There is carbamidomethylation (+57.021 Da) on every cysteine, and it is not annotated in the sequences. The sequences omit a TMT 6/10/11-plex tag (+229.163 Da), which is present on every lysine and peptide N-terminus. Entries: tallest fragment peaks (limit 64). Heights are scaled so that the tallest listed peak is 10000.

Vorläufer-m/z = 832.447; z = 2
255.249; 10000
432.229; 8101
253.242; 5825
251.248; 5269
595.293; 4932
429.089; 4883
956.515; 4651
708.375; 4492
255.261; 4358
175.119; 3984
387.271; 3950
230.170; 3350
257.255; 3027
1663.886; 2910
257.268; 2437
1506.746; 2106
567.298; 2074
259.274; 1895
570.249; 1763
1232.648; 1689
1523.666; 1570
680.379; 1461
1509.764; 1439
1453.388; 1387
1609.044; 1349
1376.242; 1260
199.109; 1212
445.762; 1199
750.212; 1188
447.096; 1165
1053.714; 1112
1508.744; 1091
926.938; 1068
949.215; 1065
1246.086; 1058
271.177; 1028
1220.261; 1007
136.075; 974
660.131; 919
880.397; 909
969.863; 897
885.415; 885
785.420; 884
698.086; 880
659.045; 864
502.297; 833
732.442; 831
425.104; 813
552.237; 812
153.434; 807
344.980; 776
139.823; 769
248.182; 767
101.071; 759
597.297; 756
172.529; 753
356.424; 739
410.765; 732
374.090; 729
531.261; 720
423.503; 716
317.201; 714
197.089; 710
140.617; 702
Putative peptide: SDYIPTQQDVLR
P(correct): 0.99
Other possibilities: none close
PTMs: only the fixed ones
Chemical formula: C70[13C]4H119N18[15N]O24
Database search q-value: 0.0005
Taxon: Cyprinodon variegatus
Neutral mass: 1662.879 Da
Residues whose order the peaks leave open: P5-Q8, V10-L11
Interpreted peaks:
101.071  Imm-Q
136.075  Imm-Y
175.119  y1
230.170  intact tag
271.177  y2-NH3
317.201  b1
387.271  y3
432.229  b2
502.297  y4
567.298  a3
570.249  internal-PTQQD
595.293  b3
680.379  a4
708.375  b4
956.515  y8
1663.886  parent

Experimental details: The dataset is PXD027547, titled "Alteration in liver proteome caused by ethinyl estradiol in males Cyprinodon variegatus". Species: Cyprinodon variegatus. Sample details: run type: fraction series; material: liver; sex: male; TMT mix: 5 ethinyl estradiol 100 ng/L pools and 5 solvent control (DMSO) pools; time: 7 days exposure. Digest: trypsin. The instrument in this experiment was LTQ Orbitrap Elite.